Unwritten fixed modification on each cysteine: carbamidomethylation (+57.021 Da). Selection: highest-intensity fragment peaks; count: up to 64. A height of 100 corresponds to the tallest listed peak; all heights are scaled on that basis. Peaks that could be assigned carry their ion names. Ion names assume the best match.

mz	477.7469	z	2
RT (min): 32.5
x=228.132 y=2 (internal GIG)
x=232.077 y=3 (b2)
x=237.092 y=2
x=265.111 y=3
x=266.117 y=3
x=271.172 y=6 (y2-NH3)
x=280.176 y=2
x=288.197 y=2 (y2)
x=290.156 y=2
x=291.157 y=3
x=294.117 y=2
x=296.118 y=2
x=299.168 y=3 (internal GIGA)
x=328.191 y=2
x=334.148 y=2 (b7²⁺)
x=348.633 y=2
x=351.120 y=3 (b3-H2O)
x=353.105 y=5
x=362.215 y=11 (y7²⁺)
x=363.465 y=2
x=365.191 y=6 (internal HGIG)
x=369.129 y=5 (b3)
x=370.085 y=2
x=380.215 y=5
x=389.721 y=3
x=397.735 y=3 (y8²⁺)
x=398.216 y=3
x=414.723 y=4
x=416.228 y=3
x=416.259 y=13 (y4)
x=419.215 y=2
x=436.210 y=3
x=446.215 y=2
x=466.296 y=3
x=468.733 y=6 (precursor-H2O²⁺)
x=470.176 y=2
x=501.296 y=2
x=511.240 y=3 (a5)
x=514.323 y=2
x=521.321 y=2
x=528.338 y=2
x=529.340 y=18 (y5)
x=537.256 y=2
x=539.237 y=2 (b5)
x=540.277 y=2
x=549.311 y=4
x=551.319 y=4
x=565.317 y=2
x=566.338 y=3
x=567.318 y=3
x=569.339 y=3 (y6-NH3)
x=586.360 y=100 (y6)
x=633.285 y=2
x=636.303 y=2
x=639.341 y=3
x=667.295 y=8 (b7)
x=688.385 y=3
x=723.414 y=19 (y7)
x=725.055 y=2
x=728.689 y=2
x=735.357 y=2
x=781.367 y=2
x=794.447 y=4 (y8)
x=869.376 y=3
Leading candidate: CAHGIGAIR, confident, 99%
Modifications: only the fixed ones; Theoretical neutral mass: 953.4865 Da; Precursor error: -7.6 ppm; Intensity explained: 66%; Bond coverage: 6 of 8; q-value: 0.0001; Neutral mass: 953.479 Da; Order not shown by the fragments: G6-A7, I8-R9

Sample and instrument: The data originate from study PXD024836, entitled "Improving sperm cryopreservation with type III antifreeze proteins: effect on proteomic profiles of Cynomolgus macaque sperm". Experimental condition: organism: Macaca fascicularis; material: sperm. Digestion enzyme: trypsin. The instrument in this experiment was timsTOF Pro.